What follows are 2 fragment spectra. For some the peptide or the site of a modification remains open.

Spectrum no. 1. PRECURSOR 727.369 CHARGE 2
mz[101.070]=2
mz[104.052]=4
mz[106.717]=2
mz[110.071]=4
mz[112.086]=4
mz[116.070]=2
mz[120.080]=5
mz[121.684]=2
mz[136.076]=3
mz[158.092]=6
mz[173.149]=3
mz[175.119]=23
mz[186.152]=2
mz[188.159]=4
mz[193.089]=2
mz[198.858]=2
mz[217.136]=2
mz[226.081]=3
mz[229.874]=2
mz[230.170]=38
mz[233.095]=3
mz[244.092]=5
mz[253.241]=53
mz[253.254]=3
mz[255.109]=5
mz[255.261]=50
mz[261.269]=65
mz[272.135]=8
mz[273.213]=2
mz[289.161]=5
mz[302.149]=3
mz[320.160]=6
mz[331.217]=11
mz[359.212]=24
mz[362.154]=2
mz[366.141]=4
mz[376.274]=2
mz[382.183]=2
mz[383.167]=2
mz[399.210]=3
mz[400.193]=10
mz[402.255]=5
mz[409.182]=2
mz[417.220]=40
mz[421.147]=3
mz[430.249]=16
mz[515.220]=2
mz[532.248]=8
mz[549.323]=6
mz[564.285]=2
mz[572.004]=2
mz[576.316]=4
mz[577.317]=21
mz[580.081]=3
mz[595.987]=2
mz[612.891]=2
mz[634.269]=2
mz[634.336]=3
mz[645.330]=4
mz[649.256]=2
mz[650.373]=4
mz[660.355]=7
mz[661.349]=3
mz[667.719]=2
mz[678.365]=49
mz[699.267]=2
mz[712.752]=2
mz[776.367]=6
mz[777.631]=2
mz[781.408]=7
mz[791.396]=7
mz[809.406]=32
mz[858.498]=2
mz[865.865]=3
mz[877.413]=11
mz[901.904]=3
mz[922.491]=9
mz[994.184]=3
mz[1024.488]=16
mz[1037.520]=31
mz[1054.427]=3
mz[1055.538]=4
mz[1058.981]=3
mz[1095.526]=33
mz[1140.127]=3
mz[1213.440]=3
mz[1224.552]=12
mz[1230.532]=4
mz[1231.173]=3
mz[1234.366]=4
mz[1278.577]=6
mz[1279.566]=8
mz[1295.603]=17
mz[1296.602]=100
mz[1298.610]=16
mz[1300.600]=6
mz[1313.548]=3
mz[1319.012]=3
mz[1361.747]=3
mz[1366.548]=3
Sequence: (tmt)-EAFTMIDQNR
Reliability: 0.75
Alternatives: none of these - 0.25
Assignments:
m/z 101.070: Imm-Q
m/z 104.052: Imm-M
m/z 112.086: Imm-R-NH3
m/z 120.080: Imm-F
m/z 158.092: y1-NH3
m/z 175.119: y1
m/z 230.170: tag ion
m/z 233.095: internal TM
m/z 244.092: internal DQ
m/z 272.135: y2-NH3
m/z 289.161: y2
m/z 302.149: internal AFT-H2O
m/z 320.160: internal AFT
m/z 331.217: a1
m/z 359.212: b1
m/z 399.210: y3-H2O
m/z 400.193: y3-NH3
m/z 402.255: a2
m/z 417.220: y3
m/z 430.249: b2
m/z 515.220: y4-NH3
m/z 532.248: y4
m/z 549.323: a3
m/z 577.317: b3
m/z 645.330: y5
m/z 650.373: a4
m/z 660.355: b4-H2O
m/z 678.365: b4
m/z 776.367: y6
m/z 781.408: a5
m/z 791.396: b5-H2O
m/z 809.406: b5
m/z 877.413: y7
m/z 922.491: b6
m/z 1024.488: y8
m/z 1037.520: b7
m/z 1095.526: y9

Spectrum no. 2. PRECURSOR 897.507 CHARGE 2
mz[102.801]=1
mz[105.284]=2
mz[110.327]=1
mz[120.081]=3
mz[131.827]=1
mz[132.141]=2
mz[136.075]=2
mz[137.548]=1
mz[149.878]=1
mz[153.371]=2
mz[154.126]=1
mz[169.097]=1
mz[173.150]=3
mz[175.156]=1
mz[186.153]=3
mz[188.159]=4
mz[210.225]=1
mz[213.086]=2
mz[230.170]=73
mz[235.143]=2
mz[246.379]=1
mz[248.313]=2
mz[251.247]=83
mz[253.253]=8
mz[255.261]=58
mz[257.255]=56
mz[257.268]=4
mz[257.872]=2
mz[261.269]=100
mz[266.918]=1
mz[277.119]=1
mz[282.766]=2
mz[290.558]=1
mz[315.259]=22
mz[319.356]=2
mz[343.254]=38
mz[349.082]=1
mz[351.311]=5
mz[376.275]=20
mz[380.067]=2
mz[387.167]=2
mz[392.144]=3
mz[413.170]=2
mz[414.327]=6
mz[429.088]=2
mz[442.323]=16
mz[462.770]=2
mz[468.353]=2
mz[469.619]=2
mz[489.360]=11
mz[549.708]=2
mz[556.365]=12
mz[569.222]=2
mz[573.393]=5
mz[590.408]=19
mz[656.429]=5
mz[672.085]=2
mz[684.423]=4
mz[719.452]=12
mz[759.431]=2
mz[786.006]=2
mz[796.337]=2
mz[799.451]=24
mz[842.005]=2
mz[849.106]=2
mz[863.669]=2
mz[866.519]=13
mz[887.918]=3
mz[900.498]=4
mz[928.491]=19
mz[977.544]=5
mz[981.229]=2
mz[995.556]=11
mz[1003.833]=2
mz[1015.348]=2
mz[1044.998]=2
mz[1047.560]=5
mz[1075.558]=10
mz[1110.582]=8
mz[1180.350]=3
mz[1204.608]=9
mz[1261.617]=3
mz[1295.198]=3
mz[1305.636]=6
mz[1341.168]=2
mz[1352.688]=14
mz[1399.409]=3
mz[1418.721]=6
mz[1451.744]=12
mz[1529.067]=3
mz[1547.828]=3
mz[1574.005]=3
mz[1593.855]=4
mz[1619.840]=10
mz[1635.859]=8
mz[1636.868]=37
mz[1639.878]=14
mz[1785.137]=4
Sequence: (tmt)-LVNQDEFETLK(tmt)
Reliability: 0.75
Alternatives: none of these - 0.25
Assignments:
m/z 120.081: Imm-F
m/z 230.170: tag ion
m/z 315.259: a1
m/z 343.254: b1
m/z 376.275: y1
m/z 392.144: internal DEF
m/z 414.327: a2
m/z 442.323: b2
m/z 489.360: y2
m/z 556.365: b3
m/z 590.408: y3
m/z 656.429: a4
m/z 684.423: b4
m/z 719.452: y4
m/z 799.451: b5
m/z 866.519: y5
m/z 900.498: a6
m/z 928.491: b6
m/z 977.544: y6-H2O
m/z 995.556: y6
m/z 1047.560: a7
m/z 1075.558: b7
m/z 1110.582: y7
m/z 1204.608: b8
m/z 1352.688: y9
m/z 1451.744: y10

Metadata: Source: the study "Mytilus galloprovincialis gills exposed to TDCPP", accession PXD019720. Organism(s): Mytilus galloprovincialis. Experimental condition: run type: fraction series; material: gills; mixed conditions: control, solvent control (acetone) and TDCPP 10 µg/L at 7 and 28 days; extract: high pH reversed-phase peptide fraction; fraction: fraction 4. Digest: trypsin. Acquired on LTQ Orbitrap Elite.